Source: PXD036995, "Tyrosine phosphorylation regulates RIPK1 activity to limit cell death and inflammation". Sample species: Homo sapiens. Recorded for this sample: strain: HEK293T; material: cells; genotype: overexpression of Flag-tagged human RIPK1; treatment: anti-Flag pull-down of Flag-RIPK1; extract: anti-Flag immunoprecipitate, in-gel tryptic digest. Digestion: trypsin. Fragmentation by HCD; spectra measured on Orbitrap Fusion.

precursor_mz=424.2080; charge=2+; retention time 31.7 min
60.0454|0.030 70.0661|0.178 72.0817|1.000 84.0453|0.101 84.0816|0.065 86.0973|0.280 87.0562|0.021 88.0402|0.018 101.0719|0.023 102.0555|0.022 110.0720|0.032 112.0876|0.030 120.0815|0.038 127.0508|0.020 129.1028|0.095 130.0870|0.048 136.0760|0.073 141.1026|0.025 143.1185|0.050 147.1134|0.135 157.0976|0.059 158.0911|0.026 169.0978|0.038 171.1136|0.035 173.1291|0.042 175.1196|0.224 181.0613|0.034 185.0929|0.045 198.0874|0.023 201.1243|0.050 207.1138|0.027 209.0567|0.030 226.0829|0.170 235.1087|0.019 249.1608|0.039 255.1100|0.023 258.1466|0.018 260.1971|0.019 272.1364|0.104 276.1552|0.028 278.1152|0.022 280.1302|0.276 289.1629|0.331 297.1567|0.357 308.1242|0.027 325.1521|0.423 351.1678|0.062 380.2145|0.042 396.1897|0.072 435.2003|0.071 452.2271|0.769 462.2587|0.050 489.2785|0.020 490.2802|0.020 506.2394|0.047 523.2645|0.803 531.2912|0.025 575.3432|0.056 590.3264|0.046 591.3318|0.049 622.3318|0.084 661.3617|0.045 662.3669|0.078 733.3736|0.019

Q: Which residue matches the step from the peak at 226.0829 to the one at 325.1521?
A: Measured gap 99.0692 versus residue mass 99.0684: a match to valine (V).

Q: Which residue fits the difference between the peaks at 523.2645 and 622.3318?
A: For a gap of 99.0673, the match is valine (V), with residue mass 99.0684.

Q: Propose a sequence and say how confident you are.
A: [-17.0265]-QNVAYNR (confidence 99%)

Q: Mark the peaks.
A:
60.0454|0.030[n/a] 70.0661|0.178[n/a] 72.0817|1.000[immonium V] 84.0453|0.101[a1] 84.0816|0.065[n/a] 86.0973|0.280[n/a] 87.0562|0.021[immonium N] 88.0402|0.018[n/a] 101.0719|0.023[immonium Q] 102.0555|0.022[n/a] 110.0720|0.032[n/a] 112.0876|0.030[immonium R-NH3] 120.0815|0.038[n/a] 127.0508|0.020[n/a] 129.1028|0.095[n/a] 130.0870|0.048[n/a] 136.0760|0.073[immonium Y] 141.1026|0.025[n/a] 143.1185|0.050[int. VA-CO] 147.1134|0.135[n/a] 157.0976|0.059[n/a] 158.0911|0.026[y1-NH3] 169.0978|0.038[n/a] 171.1136|0.035[int. VA] 173.1291|0.042[n/a] 175.1196|0.224[y1] 181.0613|0.034[n/a] 185.0929|0.045[n/a] 198.0874|0.023[a2] 201.1243|0.050[n/a] 207.1138|0.027[int. AY-CO] 209.0567|0.030[b2-NH3] 226.0829|0.170[b2] 235.1087|0.019[int. AY] 249.1608|0.039[n/a] 255.1100|0.023[n/a] 258.1466|0.018[n/a] 260.1971|0.019[n/a] 272.1364|0.104[y2-NH3] 276.1552|0.028[n/a] 278.1152|0.022[int. YN] 280.1302|0.276[n/a] 289.1629|0.331[y2] 297.1567|0.357[a3] 308.1242|0.027[b3-NH3] 325.1521|0.423[b3] 351.1678|0.062[n/a] 380.2145|0.042[n/a] 396.1897|0.072[b4] 435.2003|0.071[y3-NH3] 452.2271|0.769[y3] 462.2587|0.050[n/a] 489.2785|0.020[n/a] 490.2802|0.020[n/a] 506.2394|0.047[y4-NH3] 523.2645|0.803[y4] 531.2912|0.025[n/a] 575.3432|0.056[n/a] 590.3264|0.046[n/a] 591.3318|0.049[n/a] 622.3318|0.084[y5] 661.3617|0.045[n/a] 662.3669|0.078[n/a] 733.3736|0.019[n/a]